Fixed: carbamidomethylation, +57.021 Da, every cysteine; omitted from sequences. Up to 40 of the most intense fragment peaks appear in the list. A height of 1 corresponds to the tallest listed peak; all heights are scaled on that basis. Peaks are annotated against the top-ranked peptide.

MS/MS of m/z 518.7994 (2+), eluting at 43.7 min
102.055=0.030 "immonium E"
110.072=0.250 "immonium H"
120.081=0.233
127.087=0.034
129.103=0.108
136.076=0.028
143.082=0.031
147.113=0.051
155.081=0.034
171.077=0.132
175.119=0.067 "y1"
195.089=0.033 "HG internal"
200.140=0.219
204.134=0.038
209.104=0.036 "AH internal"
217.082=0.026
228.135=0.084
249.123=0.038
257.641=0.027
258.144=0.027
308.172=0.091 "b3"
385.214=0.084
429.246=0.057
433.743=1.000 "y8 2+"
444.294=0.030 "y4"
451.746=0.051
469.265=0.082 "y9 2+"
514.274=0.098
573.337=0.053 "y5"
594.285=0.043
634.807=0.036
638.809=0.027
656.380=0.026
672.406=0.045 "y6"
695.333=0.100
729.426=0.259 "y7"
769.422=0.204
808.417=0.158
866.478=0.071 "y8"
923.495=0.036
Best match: VAHGVEVAVR
Match confidence: firm
Modifications: none
Chemical formula: C45H77N15O13
Theoretical neutral mass: 1035.5825 Da
Error: +1.7 ppm
Intensity explained: 50%
Bond coverage: 7 of 9
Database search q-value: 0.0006
Protein: Mucin-2 (Fcgbp, E9Q9C6)
Species: Mus musculus

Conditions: The sample was sourced from Mus musculus. Proximal and distal colonic epithelium of healthy wild-type mice were compared using a combined metabolomics, lipidomics and proteomics workflow. Each colon region was sampled from four mice in three biopsies each. The proteomics data are label-free. Experimental condition: genotype: wild type; health: healthy. Digestion: trypsin. These are HCD spectra acquired on Q Exactive HF-X.